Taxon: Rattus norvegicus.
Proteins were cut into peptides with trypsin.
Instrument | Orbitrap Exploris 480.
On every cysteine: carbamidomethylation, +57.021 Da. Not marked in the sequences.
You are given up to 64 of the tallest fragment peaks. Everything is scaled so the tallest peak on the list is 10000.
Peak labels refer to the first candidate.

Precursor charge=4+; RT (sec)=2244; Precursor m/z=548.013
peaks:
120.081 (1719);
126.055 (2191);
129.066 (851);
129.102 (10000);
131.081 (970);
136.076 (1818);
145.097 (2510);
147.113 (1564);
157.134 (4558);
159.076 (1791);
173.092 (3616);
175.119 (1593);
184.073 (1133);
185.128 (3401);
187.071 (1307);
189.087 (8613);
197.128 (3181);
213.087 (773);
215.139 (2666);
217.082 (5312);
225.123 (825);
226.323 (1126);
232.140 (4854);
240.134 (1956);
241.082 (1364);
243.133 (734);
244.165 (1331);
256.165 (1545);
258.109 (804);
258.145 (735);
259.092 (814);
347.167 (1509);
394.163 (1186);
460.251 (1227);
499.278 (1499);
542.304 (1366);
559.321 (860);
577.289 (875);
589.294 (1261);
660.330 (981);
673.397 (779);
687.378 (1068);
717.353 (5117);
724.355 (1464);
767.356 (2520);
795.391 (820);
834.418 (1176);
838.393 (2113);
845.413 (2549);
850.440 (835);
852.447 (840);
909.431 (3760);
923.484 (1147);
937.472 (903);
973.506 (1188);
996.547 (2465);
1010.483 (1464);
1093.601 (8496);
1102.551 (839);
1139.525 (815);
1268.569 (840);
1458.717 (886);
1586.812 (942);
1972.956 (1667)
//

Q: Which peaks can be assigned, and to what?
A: [(175.119, "y1"), (232.140, "y2"), (347.167, "y3"), (460.251, "y4"), (589.294, "y5"), (660.330, "y6"), (717.353, "y7"), (845.413, "y8"), (973.506, "y9"), (1102.551, "y10"), (1458.717, "y13"), (1586.812, "y14"), (1972.956, "y18"), (217.082, "b2"), (189.087, "a2"), (258.109, "internal ADA")]

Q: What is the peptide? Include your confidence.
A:
1) SEADAEKNLEEKQGAEIDGR 0.99
Probable second peptide in the scan: ALAAGGYDVEK/2 at m/z 547.28, with y1 147.113, b2 185.128, b3 256.165, y7 767.356, y8 838.393, y9 909.431